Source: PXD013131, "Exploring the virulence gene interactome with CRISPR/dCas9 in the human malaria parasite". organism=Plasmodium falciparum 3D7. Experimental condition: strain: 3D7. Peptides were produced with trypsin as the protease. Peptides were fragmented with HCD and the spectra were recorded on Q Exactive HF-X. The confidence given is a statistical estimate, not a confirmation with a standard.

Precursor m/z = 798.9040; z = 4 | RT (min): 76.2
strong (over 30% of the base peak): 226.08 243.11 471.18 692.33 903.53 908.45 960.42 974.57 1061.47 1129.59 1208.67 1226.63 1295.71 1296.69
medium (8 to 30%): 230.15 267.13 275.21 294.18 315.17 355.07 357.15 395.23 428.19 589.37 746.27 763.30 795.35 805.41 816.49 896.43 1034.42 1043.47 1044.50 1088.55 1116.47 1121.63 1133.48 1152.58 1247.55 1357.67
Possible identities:
1. NQNANSIFQESSHIDVLSSFASNINSIKK | 90%
Elemental formula: C137H218N40O48
Share of listed intensity explained: 42%
Cleavages seen: 13 of 28
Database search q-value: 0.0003
From protein: ATP-dependent RNA helicase (PF3D7_0521700, Q8I3P6)
Taxon: Plasmodium falciparum
Residues the ladder does not order: N1-Q2, N5-F8, E10-L17, N23-I24, N25-I27
What each peak is: 226.08 b_2-NH3; 243.11 b_2; 275.21 y_2; 315.17 internal NSI; 357.15 b_3; 428.19 b_4; 589.37 y_5; 816.49 y_7; 903.53 y_8; 974.57 y_9; 1088.55 y_20(2+); 1121.63 y_10; 1152.58 y_21(2+); 1208.67 y_11; 1295.71 y_12